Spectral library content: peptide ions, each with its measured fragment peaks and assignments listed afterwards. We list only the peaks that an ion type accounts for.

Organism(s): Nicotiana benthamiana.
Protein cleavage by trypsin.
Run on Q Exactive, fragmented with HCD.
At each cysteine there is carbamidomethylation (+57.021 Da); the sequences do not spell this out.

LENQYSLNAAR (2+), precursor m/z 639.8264
pk 175.1192 149 <y1>
pk 215.1391 480 <a2>
pk 243.1083 237 <int(NQ)>
pk 243.1338 342 <b2>
pk 246.1570 70 <y2>
pk 317.1935 118 <y3>
pk 357.1760 99 <b3>
pk 406.1719 55 <int(NQY)>
pk 431.2365 210 <y4>
pk 485.2363 68 <b4>
pk 544.3217 199 <y5>
pk 631.3531 870 <y6>
pk 777.3915 52 <y7-NH3>
pk 794.4161 999 <y7>
pk 905.4491 100 <y8-NH3>
pk 922.4728 273 <y8>
pk 1019.4939 143 <y9-NH3>
pk 1036.5177 556 <y9>
pk 1148.5385 77 <y10-NH3>
pk 1165.5605 107 <y10>
Assignment confidence: very high, 99%

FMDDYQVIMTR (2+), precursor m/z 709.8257
pk 158.0945 74 <y1-NH3>
pk 175.1190 258 <y1>
pk 200.1391 159 <int(QV-CO)>
pk 228.1334 140 <int(QV)>
pk 251.1212 587 <a2>
pk 279.1183 96 <b2>
pk 362.1010 70 <int(MDD)>
pk 407.2034 216 <y3>
pk 509.1708 85 <b4>
pk 520.2905 312 <y4>
pk 619.3611 271 <y5>
pk 747.4250 354 <y6>
pk 910.4816 347 <y7>
pk 1025.5046 295 <y8>
pk 1140.5344 999 <y9>
pk 1271.5737 146 <y10>
Assignment confidence: very high, 99%